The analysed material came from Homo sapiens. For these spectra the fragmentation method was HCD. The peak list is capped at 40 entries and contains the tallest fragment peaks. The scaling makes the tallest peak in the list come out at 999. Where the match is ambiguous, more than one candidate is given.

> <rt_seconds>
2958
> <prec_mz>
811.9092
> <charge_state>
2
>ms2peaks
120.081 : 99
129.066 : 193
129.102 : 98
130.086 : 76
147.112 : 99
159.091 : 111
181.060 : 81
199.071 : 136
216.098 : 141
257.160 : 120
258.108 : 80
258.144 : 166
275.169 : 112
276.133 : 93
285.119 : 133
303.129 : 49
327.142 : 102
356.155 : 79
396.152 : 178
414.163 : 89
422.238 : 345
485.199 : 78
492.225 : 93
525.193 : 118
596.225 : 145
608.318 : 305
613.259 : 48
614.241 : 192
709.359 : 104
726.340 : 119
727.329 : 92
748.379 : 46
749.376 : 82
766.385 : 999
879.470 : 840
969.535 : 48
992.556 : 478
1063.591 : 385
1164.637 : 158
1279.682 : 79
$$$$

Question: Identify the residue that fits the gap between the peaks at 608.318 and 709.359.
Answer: The gap amounts to 101.041; the matching residue is threonine (T) at residue mass 101.048.

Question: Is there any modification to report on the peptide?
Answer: None to report.

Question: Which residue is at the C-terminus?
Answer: K, lysine.

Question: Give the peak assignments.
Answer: 147.11 y1+ +K, 275.17 y2+ +Q, 422.24 y3+ +F, 608.32 y4+ +W, 709.36 y5+ +T, 766.39 y6+ +G, 879.47 y7+ +I, 992.56 y8+ +I, 1063.59 y9+ +A, 1164.64 y10+ +T, 129.07 b2+ +GA, 258.11 b3+ +E, 129.10 y1-H2O+, 130.09 y1-NH3+, 257.16 y2-H2O+, 258.14 y2-NH3+, 748.38 y6-H2O+, 613.26 b7-H2O+, 614.24 b7-NH3+, 726.34 b8-H2O+, 727.33 b8-NH3+, 216.10 int. NT, 276.13 int. FQ, 285.12 int. SNT-H2O, 303.13 int. SNT, 492.23 int. GTWF, 120.08 F immonium, 159.09 W immonium

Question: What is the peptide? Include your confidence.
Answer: GAESNTAIIGTWFQK, 0.99